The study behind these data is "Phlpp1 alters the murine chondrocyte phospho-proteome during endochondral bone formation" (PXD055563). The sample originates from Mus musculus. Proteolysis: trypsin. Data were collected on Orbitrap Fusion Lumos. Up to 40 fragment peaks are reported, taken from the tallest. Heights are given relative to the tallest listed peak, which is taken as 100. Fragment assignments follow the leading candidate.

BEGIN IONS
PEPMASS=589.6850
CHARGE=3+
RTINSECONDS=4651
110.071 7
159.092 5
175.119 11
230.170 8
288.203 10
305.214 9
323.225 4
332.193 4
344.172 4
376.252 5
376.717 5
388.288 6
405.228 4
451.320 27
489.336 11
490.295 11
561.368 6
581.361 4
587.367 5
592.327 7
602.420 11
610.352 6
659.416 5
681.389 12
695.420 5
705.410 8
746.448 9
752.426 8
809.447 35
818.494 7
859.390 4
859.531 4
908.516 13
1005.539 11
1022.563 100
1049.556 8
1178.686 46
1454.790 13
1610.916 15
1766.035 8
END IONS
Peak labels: 451.320 y1, 659.416 y3, 746.448 y4, 859.531 y5, 610.352 b3, 681.389 b4, 752.426 b5, 809.447 b6, 908.516 b7, 110.071 immonium H, 305.214 whole tag
Ranking:
  (+304.21)-GFTAAGVLSAHK(+304.21)	99%
Modifications: a TMTpro tag on the N-terminus and a TMTpro tag on K12
Theoretical neutral mass: 1766.0336 Da
Explained intensity: 28%
Cleavages seen: 8 of 11
Organism: Mus musculus
Measured neutral mass: 1766.033 Da
Residues the ladder does not order: G1-T3, A10-H11